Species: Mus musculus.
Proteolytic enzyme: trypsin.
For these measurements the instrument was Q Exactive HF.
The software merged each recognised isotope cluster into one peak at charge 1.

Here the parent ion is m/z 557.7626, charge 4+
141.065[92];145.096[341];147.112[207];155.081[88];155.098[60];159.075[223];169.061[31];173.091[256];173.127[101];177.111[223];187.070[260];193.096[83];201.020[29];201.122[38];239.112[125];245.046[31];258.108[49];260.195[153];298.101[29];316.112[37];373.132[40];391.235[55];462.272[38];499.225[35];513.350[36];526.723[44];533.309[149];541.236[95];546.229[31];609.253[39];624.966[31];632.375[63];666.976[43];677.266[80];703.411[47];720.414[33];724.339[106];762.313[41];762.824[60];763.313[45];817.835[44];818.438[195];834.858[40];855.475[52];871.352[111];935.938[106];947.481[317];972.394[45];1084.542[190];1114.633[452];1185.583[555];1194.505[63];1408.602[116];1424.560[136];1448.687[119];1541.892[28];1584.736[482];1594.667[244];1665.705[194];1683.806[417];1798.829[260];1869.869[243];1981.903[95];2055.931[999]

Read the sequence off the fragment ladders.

Since the precursor at m/z 557.7626 has charge 4+, its neutral mass is 2227.021 Da.

y ions in order from the C-terminus, measured from water plus a proton (19.018):
y1 147.112: +128.094 = K
y2 260.195: +113.083 = L/I
y3 391.235: +131.040 = M
y4 462.272: +71.037 = A
y5 533.309: +71.037 = A
y6 632.375: +99.066 = V
y7 703.411: +71.036 = A
y8 818.438: +115.027 = D
y9 947.481: +129.043 = E
y10 1084.542: +137.061 = H
y11 1185.583: +101.041 = T
y 1584.736: +399.153 = an unread stretch
y 1683.806: +99.070 = V
y 1798.829: +115.023 = D
y 1869.869: +71.040 = A
y 2055.931: +186.062 = perhaps W, or A + D, or E + G (order unknown)
Between the last y ion and the whole peptide (MH+): 172.10 = perhaps A + T (order unknown)

Sequence with mass gaps: <172.10><186.062>ADV<399.153>THEDAVAAMLK. L is written for L/I.

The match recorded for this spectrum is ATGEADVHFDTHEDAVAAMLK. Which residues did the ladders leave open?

- AT: calculated 172.085, observed 172.10
- GE: calculated 186.064, observed 186.062
- HFD: calculated 399.154, observed 399.153
Total: 2227.022 Da calculated, 2227.021 Da from the precursor.

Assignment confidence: 99%
Peak identities: internal TG-H2O at 141.065; a2 at 145.096; y1 at 147.112; b2-H2O at 155.081; internal TG at 159.075; internal GE-H2O at 169.061; b2 at 173.091; internal GE at 187.070; internal TH at 239.112; internal GEA at 258.108; y2 at 260.195; internal EAD-H2O at 298.101; internal EAD at 316.112; internal GEAD at 373.132; y3 at 391.235; y4 at 462.272; internal DVHF at 499.225; y5 at 533.309; y6 at 632.375; y18+++ at 666.976; y7 at 703.411; y13++ at 724.339; b14++ at 763.313; y8 at 818.438; y9 at 947.481; y10 at 1084.542; y11 at 1185.583; y14 at 1584.736; y15 at 1683.806; y16 at 1798.829; y17 at 1869.869; y19 at 2055.931